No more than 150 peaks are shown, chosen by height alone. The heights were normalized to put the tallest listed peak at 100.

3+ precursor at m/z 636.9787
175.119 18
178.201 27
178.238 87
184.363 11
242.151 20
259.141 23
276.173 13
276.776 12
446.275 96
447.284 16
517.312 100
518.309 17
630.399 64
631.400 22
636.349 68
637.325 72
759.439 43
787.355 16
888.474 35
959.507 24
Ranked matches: {"AGIIDDSDYAEELAGLTR": "confident"}
Modifications: none
Formula: C81H129N21O32
Calculated monoisotopic mass: 1907.9113 Da
Explained intensity: 60%
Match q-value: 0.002
Order not shown by the fragments: A1-I3, I4-D8, G15-L16
Peaks accounted for:
- y5, 517.312
- y4, 446.275
- y6, 630.399
- y7, 759.439
- y8, 888.474
- y9, 959.507
- y2-NH3, 259.141
- y6 isotope, 631.400
- b3, 242.151
- y1, 175.119
- b8, 787.355
- y2, 276.173

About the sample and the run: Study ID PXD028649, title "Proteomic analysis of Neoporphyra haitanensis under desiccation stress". Sample species: Pyropia haitanensis. The sample: material: thalli; treatment: hydrated (control). Enzymatic digestion was performed using trypsin. The peptide ions were fragmented by HCD; the mass spectrometer was Orbitrap Fusion Lumos.